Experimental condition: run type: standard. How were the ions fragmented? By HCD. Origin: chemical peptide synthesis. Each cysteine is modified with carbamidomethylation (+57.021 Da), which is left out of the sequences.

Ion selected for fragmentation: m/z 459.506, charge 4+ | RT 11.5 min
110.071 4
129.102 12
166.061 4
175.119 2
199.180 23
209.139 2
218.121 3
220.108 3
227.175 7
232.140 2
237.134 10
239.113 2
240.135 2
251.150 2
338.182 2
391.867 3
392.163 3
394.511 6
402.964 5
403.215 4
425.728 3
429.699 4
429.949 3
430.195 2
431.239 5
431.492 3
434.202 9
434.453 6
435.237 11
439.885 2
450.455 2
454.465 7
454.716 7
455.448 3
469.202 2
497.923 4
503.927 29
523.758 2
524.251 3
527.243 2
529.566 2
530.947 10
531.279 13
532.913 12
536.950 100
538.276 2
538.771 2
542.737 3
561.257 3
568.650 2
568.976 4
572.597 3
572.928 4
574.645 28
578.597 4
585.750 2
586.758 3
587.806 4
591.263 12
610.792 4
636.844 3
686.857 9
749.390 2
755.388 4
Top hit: LIVHQRTHTGEKPYR
Estimated confidence: near certain
Elemental formula: C81H131N27O22; Explained intensity: 59%; Precursor neutral mass: 1833.995 Da; Order not shown by the fragments: Q5-H8, G10-E11
Fragment ions: 536.950 (y13+++), 503.927 (y12+++), 574.645 (y14+++), 199.180 (a2+), 435.237 (y3+), 237.134 (internal VH), 686.857 (y11++), 227.175 (b2+), 402.964 (y13++++), 431.239 (y14++++), 403.215 (y13++++ isotope), 110.071 (immonium H), 755.388 (y12++), 636.844 (b11++), 218.121 (y3++), 431.492 (y14++++ isotope), 425.728 (y7++), 338.182 (y2+), 239.113 (internal TH), 175.119 (y1+), 209.139 (internal VH-CO), 749.390 (y6+)